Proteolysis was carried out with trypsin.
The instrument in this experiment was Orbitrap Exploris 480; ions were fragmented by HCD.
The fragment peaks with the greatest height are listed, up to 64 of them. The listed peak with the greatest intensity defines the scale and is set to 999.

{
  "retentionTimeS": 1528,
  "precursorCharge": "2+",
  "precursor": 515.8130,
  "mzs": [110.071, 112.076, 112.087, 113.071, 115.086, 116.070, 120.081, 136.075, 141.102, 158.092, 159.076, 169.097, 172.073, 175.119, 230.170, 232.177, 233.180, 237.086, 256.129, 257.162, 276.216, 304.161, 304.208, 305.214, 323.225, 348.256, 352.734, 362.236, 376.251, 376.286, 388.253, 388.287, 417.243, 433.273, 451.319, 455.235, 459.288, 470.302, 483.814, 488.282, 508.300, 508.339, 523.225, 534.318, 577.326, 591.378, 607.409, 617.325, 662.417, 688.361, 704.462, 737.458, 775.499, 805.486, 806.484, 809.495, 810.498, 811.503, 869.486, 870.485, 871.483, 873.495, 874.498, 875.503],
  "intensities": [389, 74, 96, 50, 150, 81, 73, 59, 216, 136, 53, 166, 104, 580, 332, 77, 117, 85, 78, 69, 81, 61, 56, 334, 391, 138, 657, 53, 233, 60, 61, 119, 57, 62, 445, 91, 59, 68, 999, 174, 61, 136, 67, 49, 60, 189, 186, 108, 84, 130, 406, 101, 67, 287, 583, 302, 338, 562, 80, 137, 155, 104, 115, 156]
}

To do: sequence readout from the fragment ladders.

Precursor (2+) at m/z 515.8130: neutral mass 1029.611 Da.

y series, C-terminal end first, starting from the mass of water plus a proton (19.018):
y1 451.319: +432.301 = K(+304.21)
y2 508.339: +57.020 = G
y3 607.409: +99.070 = V
y4 704.462: +97.053 = P
y5 775.499: +71.037 = A
Last y ion to whole peptide (MH+): 255.12 = a gap of unknown composition

The b ions, taken from the N-terminus, build up from a proton (1.007):
b2 169.097: +168.090 = a gap that may be A + P (this step gives no order)
b3 256.129: +87.032 = S

From these steps alone: [168.090]SAPVGK(tmtpro).

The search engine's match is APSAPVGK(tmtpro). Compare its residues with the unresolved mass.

AP accounts for the 168.090 gap (calc. 168.090).
Peptide mass: 1029.614 Da (calculated).

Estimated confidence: almost certain
Fragment annotation: 451.319: y1; 508.339: y2; 607.409: y3; 704.462: y4; 352.734: y4++; 775.499: y5; 388.253: y5++; 169.097: b2; 256.129: b3; 141.102: a2; 305.214: cleaved tag